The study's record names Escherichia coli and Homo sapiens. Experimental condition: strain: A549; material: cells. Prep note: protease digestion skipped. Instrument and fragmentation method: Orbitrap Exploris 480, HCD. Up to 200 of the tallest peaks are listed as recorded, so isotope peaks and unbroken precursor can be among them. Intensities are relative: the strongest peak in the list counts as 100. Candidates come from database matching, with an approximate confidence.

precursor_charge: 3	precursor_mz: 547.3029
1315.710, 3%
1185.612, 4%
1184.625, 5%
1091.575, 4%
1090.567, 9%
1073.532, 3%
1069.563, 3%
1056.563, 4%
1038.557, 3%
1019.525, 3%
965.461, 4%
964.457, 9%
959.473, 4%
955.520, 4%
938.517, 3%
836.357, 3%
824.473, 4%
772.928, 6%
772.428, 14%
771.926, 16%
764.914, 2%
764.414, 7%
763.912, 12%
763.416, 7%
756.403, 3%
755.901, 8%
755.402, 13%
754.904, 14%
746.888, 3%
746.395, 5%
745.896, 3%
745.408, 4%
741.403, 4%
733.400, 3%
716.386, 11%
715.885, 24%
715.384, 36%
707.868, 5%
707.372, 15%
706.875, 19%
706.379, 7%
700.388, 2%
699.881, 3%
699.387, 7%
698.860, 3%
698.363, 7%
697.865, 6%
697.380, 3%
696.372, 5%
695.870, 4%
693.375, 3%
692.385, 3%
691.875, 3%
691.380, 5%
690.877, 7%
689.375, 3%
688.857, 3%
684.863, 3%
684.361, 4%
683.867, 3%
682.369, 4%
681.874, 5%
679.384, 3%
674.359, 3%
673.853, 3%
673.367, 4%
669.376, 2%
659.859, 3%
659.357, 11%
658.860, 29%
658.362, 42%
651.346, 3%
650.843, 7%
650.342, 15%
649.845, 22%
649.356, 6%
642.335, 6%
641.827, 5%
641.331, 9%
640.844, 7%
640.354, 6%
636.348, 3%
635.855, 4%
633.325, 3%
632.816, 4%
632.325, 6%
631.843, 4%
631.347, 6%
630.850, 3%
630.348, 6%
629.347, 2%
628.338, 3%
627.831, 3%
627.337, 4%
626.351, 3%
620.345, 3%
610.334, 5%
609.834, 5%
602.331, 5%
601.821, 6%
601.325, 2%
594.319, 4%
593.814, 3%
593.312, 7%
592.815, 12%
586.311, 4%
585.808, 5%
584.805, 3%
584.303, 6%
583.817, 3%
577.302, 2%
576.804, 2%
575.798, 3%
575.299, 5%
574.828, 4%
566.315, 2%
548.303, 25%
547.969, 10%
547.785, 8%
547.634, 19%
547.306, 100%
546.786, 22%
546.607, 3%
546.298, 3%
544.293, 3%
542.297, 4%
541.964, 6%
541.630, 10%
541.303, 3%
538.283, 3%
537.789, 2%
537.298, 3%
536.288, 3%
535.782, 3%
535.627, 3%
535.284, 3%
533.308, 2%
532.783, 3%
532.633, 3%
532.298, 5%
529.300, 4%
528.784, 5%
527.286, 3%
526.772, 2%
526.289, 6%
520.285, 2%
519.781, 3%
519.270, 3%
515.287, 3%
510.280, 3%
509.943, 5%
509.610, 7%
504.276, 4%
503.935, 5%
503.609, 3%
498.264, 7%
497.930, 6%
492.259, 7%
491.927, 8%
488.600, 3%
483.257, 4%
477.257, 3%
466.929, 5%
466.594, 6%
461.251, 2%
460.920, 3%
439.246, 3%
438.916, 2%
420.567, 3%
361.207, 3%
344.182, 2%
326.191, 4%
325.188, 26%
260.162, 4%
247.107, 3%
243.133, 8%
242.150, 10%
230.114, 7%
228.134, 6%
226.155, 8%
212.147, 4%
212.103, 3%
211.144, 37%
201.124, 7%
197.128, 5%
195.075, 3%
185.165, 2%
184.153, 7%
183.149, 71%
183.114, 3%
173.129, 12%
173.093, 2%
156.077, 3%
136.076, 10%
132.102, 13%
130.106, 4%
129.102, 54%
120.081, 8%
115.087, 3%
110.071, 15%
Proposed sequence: PLNPKANREKMTQI (prob. 0.99)
Modified residues: none; Elemental formula: C70H122N22O21S; Theoretical neutral mass: 1638.8876 Da; Matched intensity: 55%; Backbone bonds with an ion: 11 of 13; Order taken from the database: N7-E9
Identified fragments: 547.306 [p^3], 183.149 [a2], 658.362 [y11^2], 211.144 [b2], 715.384 [y12^2], 658.860 [y11^2+i], 325.188 [b3], 715.885 [y12^2+i], 649.845 [y11-17^2], 706.875 [y12-17^2], 771.926 [y13^2], 707.372 [y12-17^2+i], 650.342 [y11-17^2+i], 754.904 [b13^2], 772.428 [y13^2+i], 755.402 [b13^2+i], 132.102 [y1], 763.912 [y13-17^2+i], 659.357 [y11^2+2i], 716.386 [y12^2+2i], 242.150 [y2-18], 541.630 [p-17^3], 1090.567 [y9], 243.133 [y2-17], 226.155 [PK internal], 755.901 [b13^2+2i], 764.414 [y13-17^2+2i], 650.843 [y11-17^2+2i], 230.114 [TQ internal], 763.416 [y13-17^2], 690.877 [b12^2], 706.379 [y12-18^2], 184.153 [a2+i], 631.347 [b11-18^2], 772.928 [y13^2+2i], 640.354 [b11^2], 541.964 [p-17^3+i], 649.356 [y11-18^2], 228.134 [LN internal], 609.834 [y10^2], 746.395 [b13-17^2], 602.331 [y5-18], 610.334 [y10^2+i], 691.380 [b12^2+i], 707.868 [y12-17^2+2i], 681.874 [b12-18^2], 542.297 [p-17^3+2i], 682.369 [b12-18^2+i], 260.162 [y2], 631.843 [b11-18^2+i], 326.191 [b3+i], 1091.575 [y9+i], 212.147 [b2+i], 574.828 [b10^2], 477.257 [y12^3], 756.403 [b13^2+3i], 1073.532 [y9-17], 659.859 [y11^2+3i], 361.207 [y3], 541.303 [p-18^3], 212.103 [NP internal], 620.345 [y5], 691.875 [b12^2+2i], 745.896 [b13-18^2], 1019.525 [y8], 651.346 [y11-17^2+3i], 1315.710 [y11], 439.246 [y11^3], 764.914 [y13-17^2+3i], 344.182 [y3-17], 601.325 [y10-17^2], 533.308 [b5-17], 566.315 [b10-17^2]